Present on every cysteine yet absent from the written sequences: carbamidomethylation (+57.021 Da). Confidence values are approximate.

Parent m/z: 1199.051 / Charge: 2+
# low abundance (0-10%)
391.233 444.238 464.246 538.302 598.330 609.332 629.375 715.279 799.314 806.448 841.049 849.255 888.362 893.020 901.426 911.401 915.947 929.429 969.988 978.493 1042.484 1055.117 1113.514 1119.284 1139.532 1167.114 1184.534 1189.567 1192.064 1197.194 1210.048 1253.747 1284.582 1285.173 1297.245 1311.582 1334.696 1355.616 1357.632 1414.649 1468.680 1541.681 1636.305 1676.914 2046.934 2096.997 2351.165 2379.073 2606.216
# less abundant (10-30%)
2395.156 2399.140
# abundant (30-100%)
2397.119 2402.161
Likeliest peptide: GYEAMYTLLGNAN[+0.9840]GATCAFPFK
Confidence: leaning
Also possible: n/a
Peak identities: 391.233 (y3), 538.302 (y4), 609.332 (y5), 715.279 (b6), 911.401 (b8-18), 1042.484 (b9), 1113.514 (y10), 1184.534 (y11), 1284.582 (b12), 1355.616 (y13), 1468.680 (y14)

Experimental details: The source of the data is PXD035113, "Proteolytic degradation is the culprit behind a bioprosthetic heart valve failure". The sample under study is from Homo sapiens. Digestion: trypsin. Instrument = maXis.